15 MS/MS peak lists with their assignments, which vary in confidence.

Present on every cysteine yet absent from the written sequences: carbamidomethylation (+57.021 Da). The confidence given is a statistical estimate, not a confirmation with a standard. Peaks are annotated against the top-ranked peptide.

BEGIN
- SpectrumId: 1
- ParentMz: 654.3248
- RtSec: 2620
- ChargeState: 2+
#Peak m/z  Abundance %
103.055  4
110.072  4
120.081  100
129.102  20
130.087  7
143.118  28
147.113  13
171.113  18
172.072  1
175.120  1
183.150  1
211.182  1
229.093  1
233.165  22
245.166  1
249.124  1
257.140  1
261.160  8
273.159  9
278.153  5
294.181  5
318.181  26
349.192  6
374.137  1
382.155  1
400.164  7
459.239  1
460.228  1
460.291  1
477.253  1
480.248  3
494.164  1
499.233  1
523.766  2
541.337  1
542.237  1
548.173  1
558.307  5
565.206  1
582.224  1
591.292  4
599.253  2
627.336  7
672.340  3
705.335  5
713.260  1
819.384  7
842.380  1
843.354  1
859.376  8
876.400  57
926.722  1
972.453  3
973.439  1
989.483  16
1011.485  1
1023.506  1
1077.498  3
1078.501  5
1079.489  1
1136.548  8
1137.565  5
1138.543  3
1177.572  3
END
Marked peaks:
* 120.081 = immonium F
* 129.102 = y1-18
* 130.087 = y1-17
* 143.118 = a2
* 147.113 = y1
* 171.113 = b2
* 172.072 = int(GN)
* 229.093 = int(NN)
* 233.165 = int(IF-28)
* 261.160 = int(IF)
* 278.153 = y2
* 318.181 = b3
* 349.192 = y3
* 459.239 = y4-18
* 477.253 = y4
* 591.292 = y5
* 705.335 = y6
* 819.384 = y7
* 859.376 = y8-17
* 876.400 = y8
* 972.453 = y9-17
* 989.483 = y9
* 1136.548 = y10
Proposed peptides:
  GIFLGNNNQAMK picked at isotope +1, probability 90%
Molecular formula: C56H91N17O17S
Intensity explained: 78%

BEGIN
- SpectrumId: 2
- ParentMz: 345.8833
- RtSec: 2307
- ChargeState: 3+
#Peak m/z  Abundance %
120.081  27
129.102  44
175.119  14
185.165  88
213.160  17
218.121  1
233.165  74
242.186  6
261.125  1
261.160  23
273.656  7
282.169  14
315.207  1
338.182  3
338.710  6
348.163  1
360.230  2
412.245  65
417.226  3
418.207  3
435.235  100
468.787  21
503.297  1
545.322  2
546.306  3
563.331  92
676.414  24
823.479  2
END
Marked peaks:
* 120.081 = immonium F
* 175.119 = y1
* 185.165 = a2
* 213.160 = b2
* 218.121 = y3(2+)
* 233.165 = int(IF-28)
* 242.186 = int(IK)
* 261.125 = int(PY)
* 261.160 = int(IF)
* 273.656 = y4-17(2+)
* 282.169 = y4(2+)
* 338.182 = y2
* 338.710 = y5(2+)
* 360.230 = b3
* 412.245 = y6(2+)
* 417.226 = y3-18
* 418.207 = y3-17
* 435.235 = y3
* 468.787 = y7(2+)
* 545.322 = y4-18
* 546.306 = y4-17
* 563.331 = y4
* 676.414 = y5
* 823.479 = y6
Proposed peptides:
  VIFIKPYR, probability 99%
Molecular formula: C52H82N12O10
Intensity explained: 93%

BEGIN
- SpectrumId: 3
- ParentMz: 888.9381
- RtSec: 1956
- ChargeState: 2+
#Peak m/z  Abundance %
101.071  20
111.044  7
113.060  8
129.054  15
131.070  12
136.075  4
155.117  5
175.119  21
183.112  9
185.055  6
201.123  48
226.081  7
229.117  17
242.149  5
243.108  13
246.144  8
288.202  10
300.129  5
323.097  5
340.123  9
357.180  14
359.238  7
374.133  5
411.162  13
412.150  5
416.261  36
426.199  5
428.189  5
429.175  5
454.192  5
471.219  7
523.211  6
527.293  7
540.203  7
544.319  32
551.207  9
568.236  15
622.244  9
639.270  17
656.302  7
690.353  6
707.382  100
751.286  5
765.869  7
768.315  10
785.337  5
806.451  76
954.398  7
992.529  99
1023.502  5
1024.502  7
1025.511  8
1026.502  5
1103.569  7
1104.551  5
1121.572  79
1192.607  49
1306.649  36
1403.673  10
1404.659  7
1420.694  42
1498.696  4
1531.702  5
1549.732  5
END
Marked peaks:
* 101.071 = immonium Q
* 136.075 = immonium Y
* 175.119 = y1
* 201.123 = a2
* 229.117 = b2
* 242.149 = int(LQ)
* 243.108 = int(QN)
* 288.202 = y2
* 300.129 = int(NNA)
* 357.180 = b3
* 359.238 = y3
* 416.261 = y4
* 428.189 = int(QNNA)
* 429.175 = int(NNAE)
* 454.192 = b4-17
* 471.219 = b4
* 527.293 = y5-17
* 544.319 = y5
* 568.236 = b5-17
* 639.270 = b6-17
* 656.302 = b6
* 690.353 = y6-17
* 707.382 = y6
* 765.869 = y13-18(2+)
* 768.315 = b7-17
* 785.337 = b7
* 806.451 = y7
* 954.398 = b8-17
* 992.529 = y8
* 1103.569 = y9-18
* 1104.551 = y9-17
* 1121.572 = y9
* 1192.607 = y10
* 1306.649 = y11
* 1403.673 = y12-17
* 1420.694 = y12
Proposed peptides:
  N[Deamidated]LQNNAEWVYQGAIR, probability 95%
Molecular formula: C78H117N23O25
Intensity explained: 81%

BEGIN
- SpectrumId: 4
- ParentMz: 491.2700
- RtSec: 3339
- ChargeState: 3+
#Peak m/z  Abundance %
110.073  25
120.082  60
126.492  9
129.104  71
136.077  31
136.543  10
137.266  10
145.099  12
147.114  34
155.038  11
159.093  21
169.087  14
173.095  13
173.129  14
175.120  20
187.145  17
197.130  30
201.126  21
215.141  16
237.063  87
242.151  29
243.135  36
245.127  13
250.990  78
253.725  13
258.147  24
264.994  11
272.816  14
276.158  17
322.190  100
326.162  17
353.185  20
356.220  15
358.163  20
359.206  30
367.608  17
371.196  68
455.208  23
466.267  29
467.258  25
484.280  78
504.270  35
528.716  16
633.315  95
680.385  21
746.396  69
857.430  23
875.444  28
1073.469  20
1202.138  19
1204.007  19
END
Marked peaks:
* 129.104 = y1-18
* 147.114 = y1
* 242.151 = b2
* 258.147 = y2-18
* 276.158 = y2
* 353.185 = b3-18
* 356.220 = int(IEI)
* 358.163 = int(LED)
* 371.196 = b3
* 466.267 = b4-18
* 467.258 = b4-17
* 484.280 = b4
* 504.270 = y4
* 633.315 = y5
* 746.396 = y6
* 857.430 = y7-18
* 875.444 = y7
Proposed peptides:
  QIEILELEDLEK, probability 99%
Molecular formula: C65H110N14O24
Intensity explained: 44%

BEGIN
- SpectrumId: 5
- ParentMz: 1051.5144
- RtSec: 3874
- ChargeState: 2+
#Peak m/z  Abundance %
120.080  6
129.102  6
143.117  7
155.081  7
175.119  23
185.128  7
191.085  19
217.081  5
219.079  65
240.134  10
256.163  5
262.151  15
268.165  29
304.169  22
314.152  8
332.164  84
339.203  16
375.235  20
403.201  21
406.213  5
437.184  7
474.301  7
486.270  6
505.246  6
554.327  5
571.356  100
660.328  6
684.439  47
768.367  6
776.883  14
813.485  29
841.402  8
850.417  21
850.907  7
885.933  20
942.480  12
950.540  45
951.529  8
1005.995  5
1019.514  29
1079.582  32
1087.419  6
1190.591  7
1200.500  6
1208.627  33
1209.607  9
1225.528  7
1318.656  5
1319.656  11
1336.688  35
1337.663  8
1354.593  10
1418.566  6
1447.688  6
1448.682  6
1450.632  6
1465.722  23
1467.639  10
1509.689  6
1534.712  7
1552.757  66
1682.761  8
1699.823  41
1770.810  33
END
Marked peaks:
* 120.080 = immonium F
* 155.081 = b2-64
* 175.119 = y1
* 185.128 = int(AL)
* 191.085 = a2
* 217.081 = int(SE)
* 219.079 = b2
* 256.163 = int(ALA)
* 262.151 = y2
* 268.165 = b3-64
* 304.169 = a3
* 314.152 = b3-18
* 332.164 = b3
* 339.203 = b4-64
* 375.235 = y3
* 403.201 = b4
* 474.301 = y4
* 486.270 = b5-64
* 554.327 = y5-17
* 571.356 = y5
* 660.328 = y11-17(2+)
* 684.439 = y6
* 768.367 = y13-17(2+)
* 776.883 = y13(2+)
* 813.485 = y7
* 850.417 = y14(2+)
* 885.933 = y15(2+)
* 942.480 = y16(2+)
* 950.540 = y8
* 1019.514 = prec-64(2+)
* 1079.582 = y9
* 1208.627 = y10
* 1319.656 = y11-17
* 1336.688 = y11
* 1354.593 = b12-64
* 1465.722 = y12
* 1552.757 = y13
* 1699.823 = y14
Proposed peptides:
  M[Oxidation]ALAFSEQEEHELPVLSR, probability 99%
Molecular formula: C91H144N24O31S
Intensity explained: 82%

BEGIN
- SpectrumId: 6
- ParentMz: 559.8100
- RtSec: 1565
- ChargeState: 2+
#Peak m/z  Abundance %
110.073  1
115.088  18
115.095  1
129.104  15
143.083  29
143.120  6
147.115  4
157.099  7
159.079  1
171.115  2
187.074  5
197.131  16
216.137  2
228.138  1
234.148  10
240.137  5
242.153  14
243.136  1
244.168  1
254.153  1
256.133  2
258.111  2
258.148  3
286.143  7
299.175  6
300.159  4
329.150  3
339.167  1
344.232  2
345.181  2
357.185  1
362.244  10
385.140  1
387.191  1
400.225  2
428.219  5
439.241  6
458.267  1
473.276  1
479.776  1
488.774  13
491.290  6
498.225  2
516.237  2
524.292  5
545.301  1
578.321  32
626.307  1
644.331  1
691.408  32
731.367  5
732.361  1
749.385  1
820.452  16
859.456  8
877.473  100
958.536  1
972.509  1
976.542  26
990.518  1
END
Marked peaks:
* 115.088 = a2
* 129.104 = y1-18
* 143.083 = b2
* 143.120 = int(AV-28)
* 147.115 = y1
* 157.099 = int(VG)
* 159.079 = int(GE-28)
* 171.115 = int(AV)
* 187.074 = int(GE)
* 216.137 = y2-18
* 228.138 = int(AVG)
* 234.148 = y2
* 240.137 = int(EK-18)
* 242.153 = b3
* 243.136 = int(EL)
* 258.148 = int(EK)
* 286.143 = int(VGE)
* 299.175 = b4
* 300.159 = int(GEL)
* 344.232 = y3-18
* 345.181 = int(SEK)
* 362.244 = y3
* 387.191 = int(GELS)
* 400.225 = a5
* 428.219 = b5
* 439.241 = y8(2+)
* 458.267 = int(LSEK)
* 473.276 = y4-18
* 488.774 = y9(2+)
* 491.290 = y4
* 524.292 = y10(2+)
* 578.321 = y5
* 691.408 = y6
* 820.452 = y7
* 859.456 = y8-18
* 877.473 = y8
* 958.536 = y9-18
* 972.509 = b10
* 976.542 = y9
Proposed peptides:
  AAVGELSEKSK, probability 99%
Molecular formula: C47H83N13O18
Intensity explained: 90%

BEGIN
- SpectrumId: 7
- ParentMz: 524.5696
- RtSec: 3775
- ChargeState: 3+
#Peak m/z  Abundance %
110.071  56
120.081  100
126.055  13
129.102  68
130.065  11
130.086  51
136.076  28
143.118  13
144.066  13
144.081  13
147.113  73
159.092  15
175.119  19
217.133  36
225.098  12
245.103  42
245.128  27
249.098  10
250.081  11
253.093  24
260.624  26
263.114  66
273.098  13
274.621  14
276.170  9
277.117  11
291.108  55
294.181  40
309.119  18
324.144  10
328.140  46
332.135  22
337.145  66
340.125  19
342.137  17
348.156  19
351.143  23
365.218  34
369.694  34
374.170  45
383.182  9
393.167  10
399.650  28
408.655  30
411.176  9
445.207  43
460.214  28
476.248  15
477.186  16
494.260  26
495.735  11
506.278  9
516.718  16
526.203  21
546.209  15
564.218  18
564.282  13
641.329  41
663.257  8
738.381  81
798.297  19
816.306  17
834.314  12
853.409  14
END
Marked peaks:
* 110.071 = immonium H
* 120.081 = immonium F
* 129.102 = y1-18
* 130.086 = y1-17
* 144.066 = a1
* 147.113 = y1
* 159.092 = immonium W
* 217.133 = int(PF-28)
* 225.098 = int(SH)
* 245.128 = int(PF)
* 253.093 = int(HD)
* 276.170 = y2-18
* 277.117 = int(FE)
* 291.108 = b2-18
* 294.181 = y2
* 309.119 = b2
* 324.144 = int(HW)
* 340.125 = int(SHD)
* 348.156 = int(FEA)
* 351.143 = b5-18(2+)
* 365.218 = y3
* 369.694 = y6(2+)
* 374.170 = int(PFE)
* 393.167 = int(HWS-18)
* 408.655 = b6-18(2+)
* 411.176 = int(HWS)
* 445.207 = int(PFEA)
* 476.248 = y4-18
* 477.186 = b3-18
* 494.260 = y4
* 495.735 = y8(2+)
* 526.203 = int(WSHD)
* 564.218 = b4-18
* 641.329 = y5
* 738.381 = y6
* 816.306 = b6-18
* 834.314 = b6
* 853.409 = y7
Proposed peptides:
  [Acetyl]-EHWSHDPFEAFK, probability 99%
Molecular formula: C74H94N18O21
Intensity explained: 67%

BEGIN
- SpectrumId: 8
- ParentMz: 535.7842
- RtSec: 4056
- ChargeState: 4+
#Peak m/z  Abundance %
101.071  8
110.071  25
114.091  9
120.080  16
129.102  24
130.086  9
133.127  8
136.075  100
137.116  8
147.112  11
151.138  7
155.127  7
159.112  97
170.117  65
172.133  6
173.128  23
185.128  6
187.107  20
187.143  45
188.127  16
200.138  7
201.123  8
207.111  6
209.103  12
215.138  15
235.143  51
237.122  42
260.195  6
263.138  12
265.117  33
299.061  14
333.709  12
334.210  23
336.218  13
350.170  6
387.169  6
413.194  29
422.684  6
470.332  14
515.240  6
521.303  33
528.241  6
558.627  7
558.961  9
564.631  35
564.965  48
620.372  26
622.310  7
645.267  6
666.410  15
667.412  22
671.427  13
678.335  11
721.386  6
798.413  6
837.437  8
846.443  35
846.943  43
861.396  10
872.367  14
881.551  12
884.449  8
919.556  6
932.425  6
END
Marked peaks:
* 101.071 = immonium Q
* 110.071 = immonium H
* 129.102 = y1-18
* 130.086 = y1-17
* 136.075 = immonium Y
* 147.112 = y1
* 159.112 = a2
* 187.107 = b2
* 187.143 = y3(2+)
* 260.195 = y2
* 350.170 = b3
* 470.332 = y4
* 564.631 = y15(3+)
* 564.965 = y15(3+)+i
* 645.267 = int(PGN[Deamidated]HTH)
* 837.437 = y15-18(2+)
* 846.443 = y15(2+)
* 846.943 = y15(2+)+i
* 919.556 = y8
Proposed peptides:
  SVYVPGN[Deamidated]HTHQASYKPLLK, probability 55%
  SVYVPGNHTHQ[Deamidated]ASYKPLLK, probability 35%
The fragments leave the site open.

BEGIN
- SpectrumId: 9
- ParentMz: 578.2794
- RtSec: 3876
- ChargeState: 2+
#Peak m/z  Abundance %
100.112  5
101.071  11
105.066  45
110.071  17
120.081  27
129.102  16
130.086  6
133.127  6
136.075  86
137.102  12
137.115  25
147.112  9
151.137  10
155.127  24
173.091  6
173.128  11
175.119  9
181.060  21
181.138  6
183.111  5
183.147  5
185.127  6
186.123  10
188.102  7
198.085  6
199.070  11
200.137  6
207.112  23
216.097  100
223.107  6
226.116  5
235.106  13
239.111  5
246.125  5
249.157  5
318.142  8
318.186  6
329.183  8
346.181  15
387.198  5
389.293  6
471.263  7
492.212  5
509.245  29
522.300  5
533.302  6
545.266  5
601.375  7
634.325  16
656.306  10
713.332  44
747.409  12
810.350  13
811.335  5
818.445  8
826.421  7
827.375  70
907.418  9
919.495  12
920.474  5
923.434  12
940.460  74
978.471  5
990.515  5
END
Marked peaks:
* 101.071 = immonium Q
* 120.081 = immonium F
* 136.075 = immonium Y
* 175.119 = y1
* 188.102 = a2
* 198.085 = b2-18
* 199.070 = b2-17
* 216.097 = b2
* 329.183 = b3
* 346.181 = y3
* 492.212 = y4-17
* 509.245 = y4
* 656.306 = y5
* 713.332 = y6
* 810.350 = y7-17
* 827.375 = y7
* 923.434 = y8-17
* 940.460 = y8
Proposed peptides:
  SQLNGFYGNR, probability 99%
Molecular formula: C50H74N16O16
Intensity explained: 54%

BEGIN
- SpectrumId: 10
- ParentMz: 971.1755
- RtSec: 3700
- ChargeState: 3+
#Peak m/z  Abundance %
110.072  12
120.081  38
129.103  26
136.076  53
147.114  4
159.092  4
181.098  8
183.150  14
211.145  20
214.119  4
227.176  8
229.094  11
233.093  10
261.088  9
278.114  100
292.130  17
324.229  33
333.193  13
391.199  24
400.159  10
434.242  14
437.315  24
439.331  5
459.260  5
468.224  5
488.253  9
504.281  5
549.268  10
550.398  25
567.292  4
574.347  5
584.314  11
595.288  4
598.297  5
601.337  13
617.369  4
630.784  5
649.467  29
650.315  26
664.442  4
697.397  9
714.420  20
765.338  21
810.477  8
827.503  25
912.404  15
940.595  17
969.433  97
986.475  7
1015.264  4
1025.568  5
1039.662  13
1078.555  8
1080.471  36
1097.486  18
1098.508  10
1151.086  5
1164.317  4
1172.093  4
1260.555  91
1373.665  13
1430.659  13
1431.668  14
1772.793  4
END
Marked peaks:
* 120.081 = immonium F
* 129.103 = y1-18
* 136.076 = immonium Y
* 147.114 = y1
* 159.092 = immonium W
* 183.150 = int(LP-28)
* 211.145 = int(LP)
* 214.119 = int(VN)
* 227.176 = int(II)
* 229.094 = int(NN)
* 261.088 = b2-17
* 278.114 = b2
* 292.130 = int(YQ)
* 324.229 = int(LPI)
* 333.193 = y2
* 391.199 = b3
* 400.159 = int(NNNG)
* 434.242 = y3
* 437.315 = int(LPII)
* 439.331 = int(ILLV)
* 488.253 = b4
* 549.268 = y4
* 550.398 = int(PIILL)
* 584.314 = b5-17
* 601.337 = b5
* 630.784 = y10(2+)
* 649.467 = int(PIILLV)
* 650.315 = y5
* 697.397 = b6-17
* 714.420 = b6
* 765.338 = y6
* 810.477 = b7-17
* 827.503 = b7
* 912.404 = y7
* 940.595 = b8
* 969.433 = y8
* 1039.662 = b9
* 1080.471 = y9-17
* 1097.486 = y9
* 1260.555 = y10
* 1430.659 = y12
* 1431.668 = y12+i
* 1772.793 = y15
Proposed peptides:
  YNLPIILLVVNNNGIYQGFDTDTWK picked at isotope +1, probability 80%
  YNLPIILLVVNNN[Deamidated]GIYQGFDTDTWK, probability 5%
  anything else, probability 15%

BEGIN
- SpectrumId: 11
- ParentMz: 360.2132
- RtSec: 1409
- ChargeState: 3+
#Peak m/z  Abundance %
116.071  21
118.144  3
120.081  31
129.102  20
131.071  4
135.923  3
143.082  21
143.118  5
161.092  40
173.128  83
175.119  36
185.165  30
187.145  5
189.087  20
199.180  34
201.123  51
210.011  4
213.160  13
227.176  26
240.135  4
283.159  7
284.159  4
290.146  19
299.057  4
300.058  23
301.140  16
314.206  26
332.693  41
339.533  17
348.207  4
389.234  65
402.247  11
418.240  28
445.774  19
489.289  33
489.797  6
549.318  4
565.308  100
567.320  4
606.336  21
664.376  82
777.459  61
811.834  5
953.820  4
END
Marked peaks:
* 120.081 = immonium F
* 161.092 = a2
* 173.128 = int(SI-28)
* 175.119 = y1
* 185.165 = int(LV-28)
* 189.087 = b2
* 199.180 = int(IL-28)
* 201.123 = int(SI)
* 213.160 = int(LV)
* 227.176 = int(IL)
* 283.159 = y4(2+)
* 284.159 = b3-18
* 290.146 = y2
* 314.206 = int(SIL)
* 332.693 = y5(2+)
* 389.234 = y6(2+)
* 418.240 = y3
* 445.774 = y7(2+)
* 489.289 = y8(2+)
* 565.308 = y4
* 664.376 = y5
* 777.459 = y6
Proposed peptides:
  TSILVFKDR, probability 99%
Molecular formula: C49H83N13O14
Intensity explained: 80%

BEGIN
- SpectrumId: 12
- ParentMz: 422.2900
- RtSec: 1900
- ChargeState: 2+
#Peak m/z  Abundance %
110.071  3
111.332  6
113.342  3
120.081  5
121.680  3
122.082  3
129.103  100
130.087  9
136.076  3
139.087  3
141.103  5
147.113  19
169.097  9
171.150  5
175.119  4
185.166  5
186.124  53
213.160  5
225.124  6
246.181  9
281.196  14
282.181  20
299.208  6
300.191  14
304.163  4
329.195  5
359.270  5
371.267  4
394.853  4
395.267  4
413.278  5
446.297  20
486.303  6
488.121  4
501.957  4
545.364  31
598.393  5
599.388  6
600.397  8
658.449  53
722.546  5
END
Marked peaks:
* 129.103 = y1-18
* 130.087 = y1-17
* 147.113 = y1
* 169.097 = b2-17
* 185.166 = int(IV-28)
* 186.124 = b2
* 213.160 = int(IV)
* 246.181 = y2
* 281.196 = b3-18
* 282.181 = b3-17
* 299.208 = b3
* 300.191 = int(IVS)
* 359.270 = y3
* 413.278 = prec-18(2+)
* 446.297 = y4
* 545.364 = y5
* 598.393 = b6
* 658.449 = y6
Proposed peptides:
  GKIVSLVK, probability 90%
Molecular formula: C39H74N10O10
Intensity explained: 79%

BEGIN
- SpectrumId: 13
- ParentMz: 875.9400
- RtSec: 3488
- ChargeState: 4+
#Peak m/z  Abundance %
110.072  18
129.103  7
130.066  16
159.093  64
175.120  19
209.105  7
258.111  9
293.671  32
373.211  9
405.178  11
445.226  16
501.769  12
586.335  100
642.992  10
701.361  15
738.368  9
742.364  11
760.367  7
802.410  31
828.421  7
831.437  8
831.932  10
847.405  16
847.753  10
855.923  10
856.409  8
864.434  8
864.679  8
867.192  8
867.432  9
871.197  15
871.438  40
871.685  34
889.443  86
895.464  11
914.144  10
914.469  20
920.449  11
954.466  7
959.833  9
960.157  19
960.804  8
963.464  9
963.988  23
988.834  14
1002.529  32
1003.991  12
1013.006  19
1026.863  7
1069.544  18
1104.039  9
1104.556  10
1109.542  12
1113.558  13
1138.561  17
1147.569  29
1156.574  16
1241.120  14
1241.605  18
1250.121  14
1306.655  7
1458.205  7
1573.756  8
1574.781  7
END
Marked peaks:
* 110.072 = immonium H
* 159.093 = immonium W
* 175.120 = y1
* 258.111 = b3-18
* 293.671 = y5(2+)
* 405.178 = b4-18
* 445.226 = y8(2+)
* 501.769 = y9(2+)
* 586.335 = y5
* 642.992 = y17(3+)
* 701.361 = y6
* 760.367 = b7
* 802.410 = y7
* 831.437 = y15(2+)
* 831.932 = y15(2+)+i
* 847.405 = b8
* 855.923 = b16(2+)
* 871.197 = prec-18(4+)
* 871.438 = prec-17(4+)
* 871.685 = prec-17(4+)+i
* 889.443 = y8
* 895.464 = y16(2+)
* 954.466 = b18-18(2+)
* 963.464 = b18(2+)
* 963.988 = y17(2+)
* 988.834 = y27(3+)
* 1002.529 = y9
* 1003.991 = b19-18(2+)
* 1013.006 = b19(2+)
* 1069.544 = b20(2+)
* 1104.556 = b21-17(2+)
* 1147.569 = b22-18(2+)
* 1156.574 = b22(2+)
* 1573.756 = b15
Proposed peptides:
  SSTFLSHSISNQANVHQSVISSWLSTDPAKDR picked at isotope +1, probability 85%
  anything else, probability 15%
Molecular formula: C150H235N45O52
Intensity explained: 71%

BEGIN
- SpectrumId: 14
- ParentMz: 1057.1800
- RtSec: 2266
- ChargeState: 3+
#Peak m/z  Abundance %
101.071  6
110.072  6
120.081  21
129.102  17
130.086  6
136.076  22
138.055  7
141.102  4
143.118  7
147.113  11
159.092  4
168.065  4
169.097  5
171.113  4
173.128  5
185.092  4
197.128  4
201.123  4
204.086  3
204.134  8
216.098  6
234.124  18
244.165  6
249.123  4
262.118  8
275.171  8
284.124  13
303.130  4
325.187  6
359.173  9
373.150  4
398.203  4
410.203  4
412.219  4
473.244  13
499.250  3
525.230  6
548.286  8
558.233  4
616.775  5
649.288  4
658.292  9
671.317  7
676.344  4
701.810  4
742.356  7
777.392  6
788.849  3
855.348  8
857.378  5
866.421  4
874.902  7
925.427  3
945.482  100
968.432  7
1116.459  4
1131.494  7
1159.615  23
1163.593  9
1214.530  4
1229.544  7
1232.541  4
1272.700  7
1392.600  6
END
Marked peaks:
* 101.071 = immonium Q
* 120.081 = immonium F
* 129.102 = y1-18
* 130.086 = y1-17
* 136.076 = immonium Y
* 141.102 = int(PA-28)
* 147.113 = y1
* 169.097 = int(PA)
* 185.092 = int(PS)
* 204.134 = y2
* 216.098 = int(SQ)
* 234.124 = a2
* 262.118 = b2
* 275.171 = y3
* 303.130 = int(SSQ)
* 359.173 = b3
* 398.203 = int(PATQ)
* 410.203 = int(PPSQ)
* 473.244 = y9(2+)
* 525.230 = int(PPSQD)
* 548.286 = y5
* 558.233 = int(PATQC)
* 671.317 = b6
* 676.344 = y6
* 777.392 = y7
* 857.378 = b8
* 945.482 = y9
* 1116.459 = b11
* 1159.615 = y11
* 1229.544 = b12
* 1272.700 = y12
* 1392.600 = b13
Proposed peptides:
  NFPPSQDASGDLYTTSSQLTLPATQCLAGK picked at isotope +1, probability 90%
Molecular formula: C136H214N36O49S
Intensity explained: 68%

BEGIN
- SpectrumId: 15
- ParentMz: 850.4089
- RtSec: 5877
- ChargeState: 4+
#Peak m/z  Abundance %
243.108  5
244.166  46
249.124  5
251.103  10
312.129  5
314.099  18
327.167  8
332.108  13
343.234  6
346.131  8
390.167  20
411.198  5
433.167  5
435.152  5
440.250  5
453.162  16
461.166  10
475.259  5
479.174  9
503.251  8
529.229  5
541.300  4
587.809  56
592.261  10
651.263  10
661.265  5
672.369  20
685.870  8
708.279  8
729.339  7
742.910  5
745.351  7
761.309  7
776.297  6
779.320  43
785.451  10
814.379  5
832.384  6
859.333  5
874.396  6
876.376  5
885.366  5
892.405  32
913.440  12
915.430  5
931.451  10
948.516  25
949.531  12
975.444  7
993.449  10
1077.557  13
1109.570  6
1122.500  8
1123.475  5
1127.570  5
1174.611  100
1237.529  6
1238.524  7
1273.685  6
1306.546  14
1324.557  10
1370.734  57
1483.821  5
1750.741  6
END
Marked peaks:
* 243.108 = int(NQ)
* 244.166 = y2
* 249.124 = int(TF)
* 251.103 = b2
* 314.099 = int(EDS-18)
* 327.167 = int(PTGA)
* 332.108 = int(EDS)
* 343.234 = y3
* 390.167 = int(PEY)
* 435.152 = b4-18
* 440.250 = int(PTGAL)
* 453.162 = b4
* 503.251 = int(PEYI)
* 541.300 = y5-17
* 587.809 = y10(2+)
* 651.263 = b6
* 672.369 = y6
* 685.870 = y12(2+)
* 708.279 = b7
* 745.351 = int(PEYINQ)
* 761.309 = b8-18
* 779.320 = b8
* 785.451 = y7
* 874.396 = b9-18
* 892.405 = b9
* 948.516 = y8
* 975.444 = b10-18
* 993.449 = b10
* 1077.557 = y9
* 1122.500 = b11
* 1174.611 = y10
* 1237.529 = b12
* 1238.524 = b12+i
* 1273.685 = y11
* 1306.546 = b13-18
* 1324.557 = b13
* 1370.734 = y12
* 1483.821 = y13
* 1750.741 = b17-18
Proposed peptides:
  YSSDPTGALTEDSIDDTFLPVPEYINQSVPK, probability 99%
Molecular formula: C151H228N34O55
Intensity explained: 80%

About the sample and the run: Taxonomy: Homo sapiens. Digestion: trypsin. Note that fragmentation was by HCD.